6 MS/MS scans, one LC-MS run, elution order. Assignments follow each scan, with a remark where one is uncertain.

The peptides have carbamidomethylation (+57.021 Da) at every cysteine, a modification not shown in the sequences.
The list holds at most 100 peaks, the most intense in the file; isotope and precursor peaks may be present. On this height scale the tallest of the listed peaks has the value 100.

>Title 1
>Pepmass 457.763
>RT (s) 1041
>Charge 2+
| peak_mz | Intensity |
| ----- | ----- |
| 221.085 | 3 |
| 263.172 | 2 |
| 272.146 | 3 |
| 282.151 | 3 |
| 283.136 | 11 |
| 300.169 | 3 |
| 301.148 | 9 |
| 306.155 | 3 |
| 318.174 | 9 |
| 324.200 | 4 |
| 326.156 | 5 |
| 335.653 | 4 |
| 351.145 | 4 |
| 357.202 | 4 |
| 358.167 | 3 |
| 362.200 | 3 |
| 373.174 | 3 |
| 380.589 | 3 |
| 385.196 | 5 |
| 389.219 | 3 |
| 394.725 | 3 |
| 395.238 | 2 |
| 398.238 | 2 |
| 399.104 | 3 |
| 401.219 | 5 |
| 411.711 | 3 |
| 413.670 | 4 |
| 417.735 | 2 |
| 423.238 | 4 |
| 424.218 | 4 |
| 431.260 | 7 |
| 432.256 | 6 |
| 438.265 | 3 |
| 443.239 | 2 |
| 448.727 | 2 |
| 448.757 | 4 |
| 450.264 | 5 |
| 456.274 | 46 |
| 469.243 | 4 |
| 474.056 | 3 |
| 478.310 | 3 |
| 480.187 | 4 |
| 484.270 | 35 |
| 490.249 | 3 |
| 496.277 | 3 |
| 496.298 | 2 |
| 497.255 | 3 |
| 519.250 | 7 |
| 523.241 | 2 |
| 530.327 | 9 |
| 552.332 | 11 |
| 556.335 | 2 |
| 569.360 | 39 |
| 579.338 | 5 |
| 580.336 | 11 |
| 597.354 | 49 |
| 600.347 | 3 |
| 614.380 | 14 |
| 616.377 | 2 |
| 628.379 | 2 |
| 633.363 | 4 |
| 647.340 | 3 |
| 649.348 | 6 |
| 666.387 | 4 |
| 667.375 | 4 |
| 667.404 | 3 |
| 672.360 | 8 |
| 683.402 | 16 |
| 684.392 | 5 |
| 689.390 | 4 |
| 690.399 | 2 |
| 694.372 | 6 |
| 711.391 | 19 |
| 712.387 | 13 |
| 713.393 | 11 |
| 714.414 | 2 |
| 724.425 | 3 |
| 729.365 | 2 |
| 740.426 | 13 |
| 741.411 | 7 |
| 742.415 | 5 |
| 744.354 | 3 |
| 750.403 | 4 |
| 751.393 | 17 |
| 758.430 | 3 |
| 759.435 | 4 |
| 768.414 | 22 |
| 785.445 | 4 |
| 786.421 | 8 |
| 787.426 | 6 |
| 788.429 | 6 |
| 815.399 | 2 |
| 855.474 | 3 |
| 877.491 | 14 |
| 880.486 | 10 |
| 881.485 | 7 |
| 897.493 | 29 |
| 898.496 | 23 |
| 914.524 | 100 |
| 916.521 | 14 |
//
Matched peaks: -
Candidates: unknown
Measured neutral mass: 913.511 Da

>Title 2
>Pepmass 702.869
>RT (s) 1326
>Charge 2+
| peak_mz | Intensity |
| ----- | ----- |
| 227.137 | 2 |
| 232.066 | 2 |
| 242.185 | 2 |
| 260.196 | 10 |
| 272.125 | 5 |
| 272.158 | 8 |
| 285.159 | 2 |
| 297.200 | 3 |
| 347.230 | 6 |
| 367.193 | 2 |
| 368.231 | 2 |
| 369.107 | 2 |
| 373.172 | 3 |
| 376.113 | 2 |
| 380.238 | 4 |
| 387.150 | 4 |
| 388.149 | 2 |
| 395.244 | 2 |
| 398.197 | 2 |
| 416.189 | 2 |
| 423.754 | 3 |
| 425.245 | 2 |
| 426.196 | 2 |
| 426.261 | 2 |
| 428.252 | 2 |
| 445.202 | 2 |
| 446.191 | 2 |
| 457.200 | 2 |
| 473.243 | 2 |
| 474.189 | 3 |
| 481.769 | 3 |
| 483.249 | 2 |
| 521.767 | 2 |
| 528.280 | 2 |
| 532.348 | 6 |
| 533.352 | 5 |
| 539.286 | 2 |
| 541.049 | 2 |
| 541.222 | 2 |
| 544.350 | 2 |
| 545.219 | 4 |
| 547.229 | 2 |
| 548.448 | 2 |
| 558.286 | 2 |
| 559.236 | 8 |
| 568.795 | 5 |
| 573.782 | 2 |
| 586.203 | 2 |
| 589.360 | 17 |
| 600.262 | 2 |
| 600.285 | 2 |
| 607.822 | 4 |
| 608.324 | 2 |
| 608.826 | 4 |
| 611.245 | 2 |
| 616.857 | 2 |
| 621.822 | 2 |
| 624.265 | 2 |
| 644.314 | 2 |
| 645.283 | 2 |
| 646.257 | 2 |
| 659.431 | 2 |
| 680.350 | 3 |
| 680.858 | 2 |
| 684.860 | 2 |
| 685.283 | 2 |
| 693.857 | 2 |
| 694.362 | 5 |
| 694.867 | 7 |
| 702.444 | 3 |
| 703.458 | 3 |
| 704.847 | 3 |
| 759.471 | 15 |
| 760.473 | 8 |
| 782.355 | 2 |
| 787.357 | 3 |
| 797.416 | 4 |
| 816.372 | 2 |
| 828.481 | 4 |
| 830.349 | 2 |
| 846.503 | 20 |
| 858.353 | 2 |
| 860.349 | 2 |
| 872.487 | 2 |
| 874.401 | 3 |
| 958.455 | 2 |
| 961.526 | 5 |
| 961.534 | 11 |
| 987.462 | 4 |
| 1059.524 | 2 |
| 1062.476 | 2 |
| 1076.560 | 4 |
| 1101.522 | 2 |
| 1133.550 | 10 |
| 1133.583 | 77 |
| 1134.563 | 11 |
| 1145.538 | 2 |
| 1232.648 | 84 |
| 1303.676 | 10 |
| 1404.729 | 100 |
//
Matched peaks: -
Candidates: no reliable match
Measured neutral mass: 1403.723 Da

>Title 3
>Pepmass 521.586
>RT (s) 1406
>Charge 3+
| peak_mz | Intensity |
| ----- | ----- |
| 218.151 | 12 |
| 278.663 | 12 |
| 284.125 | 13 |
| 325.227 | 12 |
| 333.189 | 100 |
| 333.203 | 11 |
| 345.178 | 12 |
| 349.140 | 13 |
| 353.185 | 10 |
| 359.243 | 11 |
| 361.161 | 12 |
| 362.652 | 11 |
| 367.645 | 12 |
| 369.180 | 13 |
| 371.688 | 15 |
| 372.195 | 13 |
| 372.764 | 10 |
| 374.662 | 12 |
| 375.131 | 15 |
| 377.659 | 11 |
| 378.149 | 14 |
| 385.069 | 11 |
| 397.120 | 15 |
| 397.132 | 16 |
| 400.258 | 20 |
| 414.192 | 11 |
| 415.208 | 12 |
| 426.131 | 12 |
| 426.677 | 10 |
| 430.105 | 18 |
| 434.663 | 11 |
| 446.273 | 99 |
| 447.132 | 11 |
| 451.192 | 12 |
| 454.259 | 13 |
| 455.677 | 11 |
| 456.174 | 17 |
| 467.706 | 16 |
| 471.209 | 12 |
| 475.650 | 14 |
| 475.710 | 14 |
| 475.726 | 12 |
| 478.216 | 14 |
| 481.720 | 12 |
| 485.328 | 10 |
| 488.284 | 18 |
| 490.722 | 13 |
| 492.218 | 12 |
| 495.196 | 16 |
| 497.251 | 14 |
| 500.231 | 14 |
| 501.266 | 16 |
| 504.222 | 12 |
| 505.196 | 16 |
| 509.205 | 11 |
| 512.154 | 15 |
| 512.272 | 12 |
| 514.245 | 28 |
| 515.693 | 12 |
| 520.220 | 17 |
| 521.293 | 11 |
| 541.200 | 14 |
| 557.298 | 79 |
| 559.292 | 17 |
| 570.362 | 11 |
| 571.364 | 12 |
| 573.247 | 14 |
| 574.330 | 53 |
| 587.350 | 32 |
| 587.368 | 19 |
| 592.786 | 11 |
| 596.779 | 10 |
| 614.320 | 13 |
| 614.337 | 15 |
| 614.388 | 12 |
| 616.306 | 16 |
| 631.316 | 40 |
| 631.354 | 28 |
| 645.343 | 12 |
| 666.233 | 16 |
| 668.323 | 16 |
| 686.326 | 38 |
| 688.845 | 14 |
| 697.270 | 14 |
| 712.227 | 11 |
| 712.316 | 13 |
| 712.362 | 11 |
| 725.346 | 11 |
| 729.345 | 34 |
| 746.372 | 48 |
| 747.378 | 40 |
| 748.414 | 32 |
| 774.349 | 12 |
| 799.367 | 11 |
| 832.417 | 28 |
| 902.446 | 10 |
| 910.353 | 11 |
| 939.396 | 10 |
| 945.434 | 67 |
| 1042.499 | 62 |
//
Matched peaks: -
Candidates: not identified
Measured neutral mass: 1561.736 Da

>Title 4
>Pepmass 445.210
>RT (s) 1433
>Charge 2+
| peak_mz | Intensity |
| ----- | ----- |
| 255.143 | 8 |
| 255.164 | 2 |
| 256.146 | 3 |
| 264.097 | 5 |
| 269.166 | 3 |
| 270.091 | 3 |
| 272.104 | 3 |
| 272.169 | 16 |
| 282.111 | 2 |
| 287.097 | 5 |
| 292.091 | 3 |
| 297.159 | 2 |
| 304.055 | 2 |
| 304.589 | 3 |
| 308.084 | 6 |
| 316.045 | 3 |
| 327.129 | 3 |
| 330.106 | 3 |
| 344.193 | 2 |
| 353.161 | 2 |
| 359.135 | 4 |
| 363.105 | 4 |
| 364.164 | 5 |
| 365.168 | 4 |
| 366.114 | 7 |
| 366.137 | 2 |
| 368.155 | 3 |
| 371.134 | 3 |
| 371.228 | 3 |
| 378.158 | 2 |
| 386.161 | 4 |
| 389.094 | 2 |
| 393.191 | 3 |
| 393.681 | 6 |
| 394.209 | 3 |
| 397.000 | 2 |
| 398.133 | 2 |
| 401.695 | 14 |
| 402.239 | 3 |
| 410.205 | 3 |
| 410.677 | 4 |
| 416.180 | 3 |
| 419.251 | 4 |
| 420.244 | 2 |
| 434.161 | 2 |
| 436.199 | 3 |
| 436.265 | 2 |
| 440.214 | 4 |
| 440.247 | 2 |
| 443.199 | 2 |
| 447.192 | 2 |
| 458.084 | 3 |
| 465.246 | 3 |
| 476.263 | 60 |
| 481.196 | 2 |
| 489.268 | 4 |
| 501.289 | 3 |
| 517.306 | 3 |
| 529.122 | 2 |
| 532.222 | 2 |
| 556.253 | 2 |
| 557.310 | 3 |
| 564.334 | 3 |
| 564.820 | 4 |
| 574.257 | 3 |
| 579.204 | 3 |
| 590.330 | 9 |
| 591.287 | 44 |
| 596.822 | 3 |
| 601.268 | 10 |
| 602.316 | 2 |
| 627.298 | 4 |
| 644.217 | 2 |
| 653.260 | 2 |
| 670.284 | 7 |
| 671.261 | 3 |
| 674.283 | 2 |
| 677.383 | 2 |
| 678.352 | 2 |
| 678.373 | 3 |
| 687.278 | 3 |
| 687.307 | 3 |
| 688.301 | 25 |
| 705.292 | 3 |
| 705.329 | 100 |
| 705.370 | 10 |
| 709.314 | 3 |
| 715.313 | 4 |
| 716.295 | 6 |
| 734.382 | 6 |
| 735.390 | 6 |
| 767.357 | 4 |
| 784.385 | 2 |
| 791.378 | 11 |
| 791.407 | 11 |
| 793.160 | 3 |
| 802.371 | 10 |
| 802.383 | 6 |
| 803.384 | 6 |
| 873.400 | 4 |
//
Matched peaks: -
Candidates: no peptide assigned
Measured neutral mass: 888.405 Da

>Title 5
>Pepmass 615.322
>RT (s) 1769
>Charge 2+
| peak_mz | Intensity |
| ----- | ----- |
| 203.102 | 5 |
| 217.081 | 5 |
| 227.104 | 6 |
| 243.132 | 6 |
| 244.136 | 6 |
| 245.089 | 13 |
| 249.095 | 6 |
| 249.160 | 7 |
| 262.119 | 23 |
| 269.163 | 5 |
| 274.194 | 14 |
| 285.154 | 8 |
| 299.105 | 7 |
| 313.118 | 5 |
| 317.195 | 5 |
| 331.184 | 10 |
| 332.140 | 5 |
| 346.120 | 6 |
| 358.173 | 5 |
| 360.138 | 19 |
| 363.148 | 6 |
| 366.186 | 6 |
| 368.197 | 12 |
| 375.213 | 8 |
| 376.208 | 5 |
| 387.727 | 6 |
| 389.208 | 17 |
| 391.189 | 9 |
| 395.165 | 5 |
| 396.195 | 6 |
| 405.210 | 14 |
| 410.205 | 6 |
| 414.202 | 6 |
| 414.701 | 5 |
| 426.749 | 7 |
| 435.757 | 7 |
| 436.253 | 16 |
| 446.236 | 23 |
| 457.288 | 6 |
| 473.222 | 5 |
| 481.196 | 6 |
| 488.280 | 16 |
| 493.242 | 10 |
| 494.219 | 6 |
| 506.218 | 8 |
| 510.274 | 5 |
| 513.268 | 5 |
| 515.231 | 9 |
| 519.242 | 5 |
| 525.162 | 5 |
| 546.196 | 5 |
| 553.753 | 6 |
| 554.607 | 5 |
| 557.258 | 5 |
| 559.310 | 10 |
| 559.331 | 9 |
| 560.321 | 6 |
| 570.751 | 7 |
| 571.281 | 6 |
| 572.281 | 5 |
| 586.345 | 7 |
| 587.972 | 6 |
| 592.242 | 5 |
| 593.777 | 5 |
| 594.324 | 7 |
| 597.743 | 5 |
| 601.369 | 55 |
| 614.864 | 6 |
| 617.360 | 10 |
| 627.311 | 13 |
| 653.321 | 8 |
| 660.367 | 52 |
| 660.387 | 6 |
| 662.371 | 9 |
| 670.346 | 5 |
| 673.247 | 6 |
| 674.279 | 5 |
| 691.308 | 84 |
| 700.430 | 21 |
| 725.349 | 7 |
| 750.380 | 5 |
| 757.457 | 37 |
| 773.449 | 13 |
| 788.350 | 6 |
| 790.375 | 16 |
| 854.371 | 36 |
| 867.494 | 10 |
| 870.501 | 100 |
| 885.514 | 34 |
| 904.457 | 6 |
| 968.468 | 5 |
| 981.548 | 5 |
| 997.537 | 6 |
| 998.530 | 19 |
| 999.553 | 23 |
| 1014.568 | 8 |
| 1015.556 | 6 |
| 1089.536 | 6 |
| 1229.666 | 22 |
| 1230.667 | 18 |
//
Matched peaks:
m/z 317.195: y(3)
m/z 446.236: y(4)
m/z 559.310: y(5)
m/z 660.367: y(6)
m/z 773.449: y(7)
m/z 870.501: y(8)
m/z 435.757: y(8)++
m/z 999.553: y(9)
m/z 360.138: b(3)
m/z 426.749: y(8)-H2O++
m/z 981.548: y(9)-H2O
m/z 653.321: b(6)-H2O
m/z 203.102: a(2)
m/z 332.140: a(3)
Candidates:
* TEEPITLEAAR - 90%
Measured neutral mass: 1228.629 Da
Further peaks fit a co-eluting peptide: SEEQGVLVDVR, 2+, precursor 615.82. Ions: b(2) 217.081, y(4) 488.280, y(5) 601.369, y(6) 700.430, y(7) 757.457, y(8) 885.514

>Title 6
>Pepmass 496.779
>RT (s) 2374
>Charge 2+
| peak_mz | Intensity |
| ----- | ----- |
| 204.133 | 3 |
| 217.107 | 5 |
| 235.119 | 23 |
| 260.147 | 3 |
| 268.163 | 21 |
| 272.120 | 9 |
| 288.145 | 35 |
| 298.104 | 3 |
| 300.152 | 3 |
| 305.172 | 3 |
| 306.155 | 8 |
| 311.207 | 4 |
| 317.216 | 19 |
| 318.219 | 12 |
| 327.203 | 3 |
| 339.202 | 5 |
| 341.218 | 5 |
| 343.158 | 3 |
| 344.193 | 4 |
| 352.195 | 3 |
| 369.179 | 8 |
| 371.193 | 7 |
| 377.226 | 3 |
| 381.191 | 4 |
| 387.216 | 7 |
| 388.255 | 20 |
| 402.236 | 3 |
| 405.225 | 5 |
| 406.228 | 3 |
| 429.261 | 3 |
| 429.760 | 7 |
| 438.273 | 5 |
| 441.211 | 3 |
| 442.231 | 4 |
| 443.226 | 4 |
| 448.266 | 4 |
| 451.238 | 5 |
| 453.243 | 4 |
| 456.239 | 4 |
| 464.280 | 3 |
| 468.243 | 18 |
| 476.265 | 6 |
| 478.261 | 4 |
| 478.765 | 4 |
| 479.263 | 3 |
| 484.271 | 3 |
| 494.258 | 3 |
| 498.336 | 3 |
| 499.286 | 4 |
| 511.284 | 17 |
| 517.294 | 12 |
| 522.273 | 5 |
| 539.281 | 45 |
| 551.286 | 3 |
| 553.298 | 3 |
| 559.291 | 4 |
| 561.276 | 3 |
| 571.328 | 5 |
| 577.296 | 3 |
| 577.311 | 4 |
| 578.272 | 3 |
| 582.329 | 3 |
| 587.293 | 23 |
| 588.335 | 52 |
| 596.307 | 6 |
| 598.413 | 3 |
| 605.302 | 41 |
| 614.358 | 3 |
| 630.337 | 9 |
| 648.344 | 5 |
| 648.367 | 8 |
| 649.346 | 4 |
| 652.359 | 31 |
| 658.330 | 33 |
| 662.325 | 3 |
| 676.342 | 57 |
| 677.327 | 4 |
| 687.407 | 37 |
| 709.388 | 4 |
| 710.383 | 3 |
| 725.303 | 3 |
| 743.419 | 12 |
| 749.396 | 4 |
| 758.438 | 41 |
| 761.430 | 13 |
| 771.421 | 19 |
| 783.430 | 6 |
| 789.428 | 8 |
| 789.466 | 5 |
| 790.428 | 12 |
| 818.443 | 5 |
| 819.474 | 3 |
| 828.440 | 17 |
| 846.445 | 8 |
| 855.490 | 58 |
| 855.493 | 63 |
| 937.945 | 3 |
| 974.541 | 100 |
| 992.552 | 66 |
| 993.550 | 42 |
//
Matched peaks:
m/z 204.133: y(2)
m/z 317.216: y(3)
m/z 388.255: y(4)
m/z 855.493: y(8)
m/z 605.302: b(5)
m/z 676.342: b(6)
m/z 789.428: b(7)
m/z 846.445: b(8)
m/z 499.286: y(5)-NH3
m/z 587.293: b(5)-H2O
m/z 658.330: b(6)-H2O
m/z 771.421: b(7)-H2O
m/z 828.440: b(8)-H2O
m/z 577.311: a(5)
m/z 761.430: a(7)
m/z 992.552: precursor
m/z 993.550: precursor M+1
Candidates:
* HKPNQALGK - 50%
* none of these - 50%
Measured neutral mass: 991.543 Da

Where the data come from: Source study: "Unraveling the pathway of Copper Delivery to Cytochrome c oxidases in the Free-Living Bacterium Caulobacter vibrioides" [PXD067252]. The sample was obtained from Caulobacter vibrioides NA1000. Cleavage enzyme: trypsin. Mass spectrometer used: timsTOF Pro.